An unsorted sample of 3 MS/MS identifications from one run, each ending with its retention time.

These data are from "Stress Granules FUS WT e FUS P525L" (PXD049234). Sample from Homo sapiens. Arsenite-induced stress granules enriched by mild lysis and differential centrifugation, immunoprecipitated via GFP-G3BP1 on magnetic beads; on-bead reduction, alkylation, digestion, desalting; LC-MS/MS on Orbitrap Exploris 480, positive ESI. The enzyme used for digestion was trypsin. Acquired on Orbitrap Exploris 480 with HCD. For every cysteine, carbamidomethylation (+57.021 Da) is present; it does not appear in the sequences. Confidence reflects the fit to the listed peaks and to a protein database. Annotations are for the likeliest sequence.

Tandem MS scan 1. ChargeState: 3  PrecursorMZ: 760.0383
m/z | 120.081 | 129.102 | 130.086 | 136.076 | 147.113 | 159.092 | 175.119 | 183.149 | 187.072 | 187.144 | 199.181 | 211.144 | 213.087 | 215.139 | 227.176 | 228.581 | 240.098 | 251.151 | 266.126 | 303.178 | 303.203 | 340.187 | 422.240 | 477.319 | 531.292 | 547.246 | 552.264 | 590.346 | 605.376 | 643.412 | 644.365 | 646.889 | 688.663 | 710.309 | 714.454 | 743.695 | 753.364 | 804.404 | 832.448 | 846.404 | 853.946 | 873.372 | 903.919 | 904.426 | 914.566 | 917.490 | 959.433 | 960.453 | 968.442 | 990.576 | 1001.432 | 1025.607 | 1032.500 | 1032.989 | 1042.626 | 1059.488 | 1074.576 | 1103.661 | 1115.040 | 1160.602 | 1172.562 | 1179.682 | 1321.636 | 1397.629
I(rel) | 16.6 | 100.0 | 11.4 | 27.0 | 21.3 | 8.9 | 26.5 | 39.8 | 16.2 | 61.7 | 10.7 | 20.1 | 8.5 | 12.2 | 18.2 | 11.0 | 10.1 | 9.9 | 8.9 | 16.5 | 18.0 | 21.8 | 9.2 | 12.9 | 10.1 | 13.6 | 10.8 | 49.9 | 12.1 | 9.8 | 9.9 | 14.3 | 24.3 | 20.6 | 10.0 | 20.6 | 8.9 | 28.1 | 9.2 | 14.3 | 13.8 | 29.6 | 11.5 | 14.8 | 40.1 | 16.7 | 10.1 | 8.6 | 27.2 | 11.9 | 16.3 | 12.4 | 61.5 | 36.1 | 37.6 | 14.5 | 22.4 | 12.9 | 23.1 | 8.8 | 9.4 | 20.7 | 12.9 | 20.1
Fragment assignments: 175.119: y1 +R, 531.292: y4 +ENL, 644.365: y5 +L, 804.404: y6 +C, 917.490: y7 +L, 1032.500: y8 +D, 1160.602: y9 +K, 753.364: y12(2+) +ESE, 846.404: y13(2+) +W, 903.919: y14(2+) +D, 968.442: y15(2+) +E, 688.663: y16(3+) +K, 215.139: b2 +TL, 959.433: y15-H2O(2+), 187.144: a2, 159.092: W immonium, 904.426: y14(2+)+i
Putative peptide: TLKEDWESEKDLCLENLR (firm)
Looks chimeric with: LLIHQSLAGGIIGVK, charge 2, m/z 759.97; its peaks: 147.113: y1, 227.176: b2, 303.203: y3, 477.319: b4, 605.376: b5, 643.412: y7, 714.454: y8, 914.566: y10, 990.576: b10, 1042.626: y11, 1103.661: b11, 1179.682: y12
Eluted at 30.8 min

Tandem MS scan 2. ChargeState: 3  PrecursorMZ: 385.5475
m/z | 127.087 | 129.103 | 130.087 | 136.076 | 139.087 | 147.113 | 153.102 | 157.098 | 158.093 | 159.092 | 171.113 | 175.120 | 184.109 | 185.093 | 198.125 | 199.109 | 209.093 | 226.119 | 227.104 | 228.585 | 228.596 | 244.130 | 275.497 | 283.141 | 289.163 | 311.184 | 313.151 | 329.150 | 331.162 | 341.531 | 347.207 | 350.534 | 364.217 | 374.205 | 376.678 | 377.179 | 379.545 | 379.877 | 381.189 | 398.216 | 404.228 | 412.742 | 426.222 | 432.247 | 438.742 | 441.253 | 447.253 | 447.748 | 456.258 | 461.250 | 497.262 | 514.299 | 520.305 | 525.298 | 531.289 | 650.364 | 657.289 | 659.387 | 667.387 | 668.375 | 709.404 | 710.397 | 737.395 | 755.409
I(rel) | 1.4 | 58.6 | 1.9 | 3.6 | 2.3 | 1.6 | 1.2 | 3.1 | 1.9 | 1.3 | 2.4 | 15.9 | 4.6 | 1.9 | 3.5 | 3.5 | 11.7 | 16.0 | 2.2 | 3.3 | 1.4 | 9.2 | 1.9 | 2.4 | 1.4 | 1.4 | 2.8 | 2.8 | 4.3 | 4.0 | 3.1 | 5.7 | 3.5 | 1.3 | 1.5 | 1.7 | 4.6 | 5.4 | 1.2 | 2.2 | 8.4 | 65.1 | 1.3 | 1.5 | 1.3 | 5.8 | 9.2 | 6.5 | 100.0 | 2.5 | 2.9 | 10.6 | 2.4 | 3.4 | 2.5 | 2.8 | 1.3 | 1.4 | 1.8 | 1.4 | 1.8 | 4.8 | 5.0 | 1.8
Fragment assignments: 175.120: y1 +R, 514.299: y4 +PLE, 364.217: y6(2+) +GR, 412.742: y7(2+) +P, 275.497: y7(3+), 456.258: y8(2+) +S, 520.305: y9(2+) +K, 347.207: y9(3+), 244.130: b2 +DK, 331.162: b3 +S, 158.093: y1-NH3, 710.397: y6-NH3, 404.228: y7-NH3(2+), 447.253: y8-H2O(2+), 447.748: y8-NH3(2+), 226.119: b2-H2O, 227.104: b2-NH3, 313.151: b3-H2O, 379.545: precursor-H2O(3+), 379.877: precursor-NH3(3+), 157.098: int(SP-CO), 185.093: int(SP), 311.184: int(PGR), 398.216: int(SPGR), 650.364: int(PGRPLE)
Putative peptide: DKSPGRPLER (firm)
Eluted at 13.7 min

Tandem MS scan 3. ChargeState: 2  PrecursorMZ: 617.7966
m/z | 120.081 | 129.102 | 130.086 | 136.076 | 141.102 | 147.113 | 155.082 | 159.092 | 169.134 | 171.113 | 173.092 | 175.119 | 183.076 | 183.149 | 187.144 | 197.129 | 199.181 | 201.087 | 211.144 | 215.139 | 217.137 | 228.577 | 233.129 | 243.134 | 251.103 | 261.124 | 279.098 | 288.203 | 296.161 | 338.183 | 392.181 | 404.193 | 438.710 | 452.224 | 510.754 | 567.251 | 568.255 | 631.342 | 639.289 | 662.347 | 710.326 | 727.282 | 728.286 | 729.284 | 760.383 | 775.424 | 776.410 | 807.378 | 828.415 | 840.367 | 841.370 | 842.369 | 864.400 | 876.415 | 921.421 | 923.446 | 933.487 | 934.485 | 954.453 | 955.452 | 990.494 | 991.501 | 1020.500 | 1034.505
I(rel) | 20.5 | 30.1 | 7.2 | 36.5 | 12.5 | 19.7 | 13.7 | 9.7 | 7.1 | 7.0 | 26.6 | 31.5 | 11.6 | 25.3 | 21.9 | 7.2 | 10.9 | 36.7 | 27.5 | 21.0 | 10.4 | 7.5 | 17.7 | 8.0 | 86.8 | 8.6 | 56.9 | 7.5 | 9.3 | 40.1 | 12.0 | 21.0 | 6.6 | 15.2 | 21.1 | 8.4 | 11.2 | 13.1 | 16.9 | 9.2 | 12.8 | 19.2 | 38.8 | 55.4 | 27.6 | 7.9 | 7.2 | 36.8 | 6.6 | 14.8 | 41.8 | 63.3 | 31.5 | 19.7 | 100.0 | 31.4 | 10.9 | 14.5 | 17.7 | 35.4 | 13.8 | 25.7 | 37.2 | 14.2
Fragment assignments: 175.119: y1 +R, 338.183: y2 +Y, 639.289: y4 +WD, 710.326: y5 +A, 807.378: y6 +P, 404.193: y6(2+), 864.400: y7 +G, 921.421: y8 +G, 1034.505: y9 +L, 201.087: b2 +EA, 183.076: b2-H2O, 296.161: b3-H2O, 173.092: a2, 136.076: Y immonium, 159.092: W immonium
Putative peptide: EALGGPAWDYR (firm)
Looks chimeric with: LTPYEVDELR, charge 2, m/z 617.82; its peaks: 215.139: b2, 288.203: y2, 631.342: y5, 760.383: y6, 923.446: y7, 1020.500: y8
Eluted at 26.8 min